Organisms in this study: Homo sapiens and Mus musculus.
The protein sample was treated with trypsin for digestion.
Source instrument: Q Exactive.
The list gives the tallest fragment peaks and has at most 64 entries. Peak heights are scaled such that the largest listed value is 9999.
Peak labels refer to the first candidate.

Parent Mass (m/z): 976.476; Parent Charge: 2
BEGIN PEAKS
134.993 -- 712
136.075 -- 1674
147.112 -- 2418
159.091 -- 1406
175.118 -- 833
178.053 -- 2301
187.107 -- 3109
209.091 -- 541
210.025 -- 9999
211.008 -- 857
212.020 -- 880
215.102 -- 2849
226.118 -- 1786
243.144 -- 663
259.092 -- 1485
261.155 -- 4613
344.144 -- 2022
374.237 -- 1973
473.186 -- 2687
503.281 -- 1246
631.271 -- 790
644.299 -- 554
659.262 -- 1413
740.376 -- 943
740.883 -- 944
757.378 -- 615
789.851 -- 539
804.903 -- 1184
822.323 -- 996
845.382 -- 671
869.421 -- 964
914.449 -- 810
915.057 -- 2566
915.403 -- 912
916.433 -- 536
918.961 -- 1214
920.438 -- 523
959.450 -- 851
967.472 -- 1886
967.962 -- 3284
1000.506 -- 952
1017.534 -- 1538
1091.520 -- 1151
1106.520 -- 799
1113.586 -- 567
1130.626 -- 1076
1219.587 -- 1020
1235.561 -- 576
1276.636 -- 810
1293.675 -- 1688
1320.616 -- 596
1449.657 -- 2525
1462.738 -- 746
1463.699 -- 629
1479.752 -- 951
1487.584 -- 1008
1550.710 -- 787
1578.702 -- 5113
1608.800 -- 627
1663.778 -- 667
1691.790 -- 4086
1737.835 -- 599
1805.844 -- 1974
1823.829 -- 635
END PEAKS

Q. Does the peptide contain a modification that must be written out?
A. The answer is no.

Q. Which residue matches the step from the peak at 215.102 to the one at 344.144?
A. The gap comes to 129.042. The residue that fits is glutamate (E), residue mass 129.043.

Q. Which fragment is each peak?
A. 136.075 imm. Y | 147.112 y1 | 159.091 imm. W | 187.107 a2 | 215.102 b2 | 243.144 y2-18 | 259.092 internal EE | 261.155 y2 | 344.144 b3 | 374.237 y3 | 473.186 b4 | 503.281 y4 | 631.271 a5 | 659.262 b5 | 740.376 y11^2 | 740.883 y11^2 isotope | 789.851 b12^2 | 804.903 y12^2 | 822.323 b6 | 869.421 y13^2 | 918.961 y14^2 | 967.472 precursor-18^2 | 967.962 precursor-17^2 | 1000.506 y8-17 | 1017.534 y8 | 1091.520 b8 | 1113.586 y9-17 | 1130.626 y9 | 1276.636 y10-17 | 1293.675 y10 | 1320.616 b10 | 1449.657 b11 | 1462.738 y11-17 | 1479.752 y11 | 1550.710 a12 | 1578.702 b12 | 1608.800 y12 | 1691.790 b13 | 1737.835 y13 | 1805.844 b14

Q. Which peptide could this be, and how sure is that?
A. DVEEWYIRQTEELNK
P(correct): 0.99

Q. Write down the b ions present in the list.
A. b2, b3, b4, b5, b6, b8, b10, b11, b12, b13 and b14.

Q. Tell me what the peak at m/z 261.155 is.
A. The signal at m/z 261.155 is annotated y2: the last 2 residues (NK), charge 1+.

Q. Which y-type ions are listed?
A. y1, y2, y3, y4, y8, y9, y10, y11, y12, y13 and y14.

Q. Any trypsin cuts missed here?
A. 1, located after R8.